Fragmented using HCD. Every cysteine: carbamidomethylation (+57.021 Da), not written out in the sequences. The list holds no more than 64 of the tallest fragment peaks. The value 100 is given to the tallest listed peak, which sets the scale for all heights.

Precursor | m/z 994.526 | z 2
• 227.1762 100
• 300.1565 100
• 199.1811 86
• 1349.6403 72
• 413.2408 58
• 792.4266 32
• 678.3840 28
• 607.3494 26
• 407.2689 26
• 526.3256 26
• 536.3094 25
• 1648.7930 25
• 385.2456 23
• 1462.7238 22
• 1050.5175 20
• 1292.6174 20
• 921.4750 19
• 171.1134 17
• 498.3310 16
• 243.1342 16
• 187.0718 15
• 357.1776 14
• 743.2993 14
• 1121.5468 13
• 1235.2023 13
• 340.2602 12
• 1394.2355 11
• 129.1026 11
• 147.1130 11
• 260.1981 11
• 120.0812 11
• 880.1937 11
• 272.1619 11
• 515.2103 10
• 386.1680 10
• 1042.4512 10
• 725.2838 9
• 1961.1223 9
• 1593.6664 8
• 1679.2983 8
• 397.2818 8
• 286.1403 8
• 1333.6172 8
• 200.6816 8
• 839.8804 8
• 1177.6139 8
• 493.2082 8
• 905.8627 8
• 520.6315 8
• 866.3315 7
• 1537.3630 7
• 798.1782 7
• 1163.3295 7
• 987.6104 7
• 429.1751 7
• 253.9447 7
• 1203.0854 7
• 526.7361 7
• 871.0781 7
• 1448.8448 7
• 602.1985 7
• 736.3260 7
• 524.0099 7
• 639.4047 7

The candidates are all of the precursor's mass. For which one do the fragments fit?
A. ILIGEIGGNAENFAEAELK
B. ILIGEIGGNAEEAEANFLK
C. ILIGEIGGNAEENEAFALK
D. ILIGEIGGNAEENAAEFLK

ILIGEIGGNAEENAAEFLK, candidate D. Compare the matched b and y ions: 14 for A, 16 for B, 16 for C and 19 for D.

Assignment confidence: secure
Peaks accounted for:
120.0812: immonium F
129.1026: y_1-H2O
147.1130: y_1
171.1134: int IG
187.0718: int GE
199.1811: a_2
227.1762: b_2
243.1342: int EI
260.1981: y_2
300.1565: int IGE
340.2602: b_3
357.1776: int GEIG
386.1680: int ENAA
397.2818: b_4
407.2689: y_3
413.2408: int LIGE
498.3310: a_5
526.3256: b_5
536.3094: y_4
607.3494: y_5
639.4047: b_6
678.3840: y_6
792.4266: y_7
921.4750: y_8
1050.5175: y_9
1121.5468: y_10
1292.6174: y_12
1349.6403: y_13
1462.7238: y_14
1648.7930: y_16